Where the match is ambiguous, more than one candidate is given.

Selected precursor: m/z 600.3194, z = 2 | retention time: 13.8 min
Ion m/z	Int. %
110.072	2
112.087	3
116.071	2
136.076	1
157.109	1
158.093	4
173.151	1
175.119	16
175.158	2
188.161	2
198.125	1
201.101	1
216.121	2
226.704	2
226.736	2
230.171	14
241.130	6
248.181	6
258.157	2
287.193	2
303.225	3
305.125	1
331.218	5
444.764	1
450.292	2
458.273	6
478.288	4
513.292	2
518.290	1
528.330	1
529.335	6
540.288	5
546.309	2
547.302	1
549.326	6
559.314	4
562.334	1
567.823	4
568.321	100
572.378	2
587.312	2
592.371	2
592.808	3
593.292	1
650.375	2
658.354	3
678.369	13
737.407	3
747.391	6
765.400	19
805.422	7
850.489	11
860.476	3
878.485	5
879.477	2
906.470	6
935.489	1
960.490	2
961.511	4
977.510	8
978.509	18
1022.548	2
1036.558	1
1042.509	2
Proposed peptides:
  (+229.16)-TFAESIM(+15.99)R: 90%
Precursor mass error: +2.0 ppm
Explained intensity: 69%
Peak annotations: 568.32 parent-CH4SO++, 765.40 b5, 175.12 y1, 230.17 whole tag, 678.37 b4, 850.49 a6, 805.42 y7-CH4SO, 458.27 y4-CH4SO, 549.33 b3, 747.39 b5-H2O, 878.49 b6, 331.22 b1, 961.51 b7-CH4SO, 158.09 y1-NH3, 478.29 b2, 737.41 a5, 303.23 a1, 112.09 imm(R-NH3), 658.35 y6-CH4SO, 860.48 b6-H2O, 650.38 a4, 450.29 a2, 879.48 b6 M+1, 587.31 y5-CH4SO, 258.16 y2-CH4SO, 305.13 y2-NH3, 157.11 y1-H2O

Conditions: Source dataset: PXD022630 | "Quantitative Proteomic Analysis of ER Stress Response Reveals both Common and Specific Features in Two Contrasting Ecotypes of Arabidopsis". The sample originates from Arabidopsis thaliana. Conditions of this sample: material: whole seedlings. enzyme=trypsin. Spectra were recorded on Q Exactive using HCD fragmentation.